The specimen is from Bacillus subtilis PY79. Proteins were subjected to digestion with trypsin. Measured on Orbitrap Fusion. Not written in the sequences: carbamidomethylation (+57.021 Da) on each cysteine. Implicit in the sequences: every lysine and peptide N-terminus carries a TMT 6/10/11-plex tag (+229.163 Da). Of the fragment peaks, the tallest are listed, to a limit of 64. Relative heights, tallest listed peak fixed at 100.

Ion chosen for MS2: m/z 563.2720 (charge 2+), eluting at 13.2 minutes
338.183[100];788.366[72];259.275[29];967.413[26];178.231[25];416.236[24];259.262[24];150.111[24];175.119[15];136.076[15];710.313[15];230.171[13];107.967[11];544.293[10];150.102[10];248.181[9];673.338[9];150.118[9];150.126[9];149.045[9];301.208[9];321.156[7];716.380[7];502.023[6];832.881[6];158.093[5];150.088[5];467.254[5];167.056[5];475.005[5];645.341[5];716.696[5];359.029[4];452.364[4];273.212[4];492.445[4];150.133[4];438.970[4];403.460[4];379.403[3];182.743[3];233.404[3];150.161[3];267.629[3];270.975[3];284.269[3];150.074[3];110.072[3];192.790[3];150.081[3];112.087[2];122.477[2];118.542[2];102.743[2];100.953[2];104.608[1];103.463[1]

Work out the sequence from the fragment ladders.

A neutral mass of 1124.529 Da follows from the precursor at m/z 563.2720 with charge 2+.

y series, C-terminal end first, starting from the mass of water plus a proton (19.018):
y1 175.119: +156.101 = R
y2 338.183: +163.064 = Y
y(n) 710.313: +372.130 = residues left unassigned
From the last y ion up to MH+: 415.22 = a gap consistent with W, or A + D, or E + G, after taking off the terminal +229.16

Reading the b ions from the N-terminus, with a proton (1.007) as the start:
b1 301.208: +300.201 = A with the terminal +229.16
b2 416.236: +115.028 = D
b3 544.293: +128.057 = Q
b4 673.338: +129.045 = E
b5 788.366: +115.028 = D
What remains between the final b ion and the whole peptide (MH+, less water)? 319.16 = a gap consistent with R + Y

Answer: the peptide is ADQEDYR, with calculated mass 1124.530 Da.

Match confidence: very high, 99%
Labelled peaks: 338.183 -> y2 | 788.366 -> b5 | 416.236 -> b2 | 175.119 -> y1 | 136.076 -> immonium Y | 710.313 -> y5 | 230.171 -> intact tag | 544.293 -> b3 | 673.338 -> b4 | 301.208 -> b1 | 321.156 -> y2-NH3 | 158.093 -> y1-NH3 | 645.341 -> a4 | 273.212 -> a1 | 112.087 -> immonium R-NH3